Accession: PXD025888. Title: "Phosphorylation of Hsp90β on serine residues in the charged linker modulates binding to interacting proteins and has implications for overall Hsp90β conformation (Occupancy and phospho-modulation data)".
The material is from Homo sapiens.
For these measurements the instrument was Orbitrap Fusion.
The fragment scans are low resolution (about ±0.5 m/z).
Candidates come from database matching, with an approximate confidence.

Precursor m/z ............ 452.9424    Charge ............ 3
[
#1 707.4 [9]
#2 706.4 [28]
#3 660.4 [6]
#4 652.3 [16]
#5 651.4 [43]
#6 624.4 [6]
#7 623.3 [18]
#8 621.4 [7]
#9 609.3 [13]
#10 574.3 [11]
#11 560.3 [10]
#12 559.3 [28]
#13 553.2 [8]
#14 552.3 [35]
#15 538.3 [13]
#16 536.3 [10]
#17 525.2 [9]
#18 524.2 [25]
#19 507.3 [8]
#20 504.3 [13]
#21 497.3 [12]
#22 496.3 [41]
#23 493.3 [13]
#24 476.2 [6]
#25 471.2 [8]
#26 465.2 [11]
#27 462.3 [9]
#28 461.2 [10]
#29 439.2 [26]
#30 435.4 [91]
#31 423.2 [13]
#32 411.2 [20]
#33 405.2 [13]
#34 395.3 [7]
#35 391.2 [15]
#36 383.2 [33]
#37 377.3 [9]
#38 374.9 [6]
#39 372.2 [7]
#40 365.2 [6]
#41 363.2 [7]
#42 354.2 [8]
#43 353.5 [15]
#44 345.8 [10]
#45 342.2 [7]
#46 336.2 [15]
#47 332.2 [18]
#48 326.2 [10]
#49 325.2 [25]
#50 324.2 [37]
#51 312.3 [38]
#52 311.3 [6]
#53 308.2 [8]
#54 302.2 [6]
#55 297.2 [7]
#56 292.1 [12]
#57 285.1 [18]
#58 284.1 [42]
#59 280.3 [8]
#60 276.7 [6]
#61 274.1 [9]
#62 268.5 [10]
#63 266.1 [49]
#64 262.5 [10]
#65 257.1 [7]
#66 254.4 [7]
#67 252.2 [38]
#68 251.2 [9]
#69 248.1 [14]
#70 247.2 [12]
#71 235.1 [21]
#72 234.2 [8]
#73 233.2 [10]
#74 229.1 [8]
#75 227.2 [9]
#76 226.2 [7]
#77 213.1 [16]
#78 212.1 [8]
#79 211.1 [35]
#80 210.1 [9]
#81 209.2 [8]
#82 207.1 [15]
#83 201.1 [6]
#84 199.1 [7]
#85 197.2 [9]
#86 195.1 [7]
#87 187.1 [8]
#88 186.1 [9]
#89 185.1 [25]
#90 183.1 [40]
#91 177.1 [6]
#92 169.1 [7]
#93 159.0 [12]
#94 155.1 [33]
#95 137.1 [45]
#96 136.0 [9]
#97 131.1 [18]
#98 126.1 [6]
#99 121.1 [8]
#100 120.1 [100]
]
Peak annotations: 120.1 -> imm(F), 137.1 -> y1-H2O, 651.4 -> b6, 284.1 -> y2, 496.3 -> y4, 552.3 -> b5, 155.1 -> y1, 383.2 -> y3, 706.4 -> y6, 439.2 -> b4, 652.3 -> b6 13C, 609.3 -> y5, 497.3 -> y4 13C, 707.4 -> y6 13C, 553.2 -> b5 13C, 302.2 -> b3, 177.1 -> a2, 374.9 -> b7^2+, 276.7 -> b5^2+, 365.2 -> y3-H2O
First choice: FGPHLVPILVEK(+8.01) (0.99)
Elemental formula: C60[13C]6H105N13[15N]2O15
Intensity explained: 31%
Bonds covered: 9 of 11
Taxon: Homo sapiens
Residues the ladder does not order: F1-P3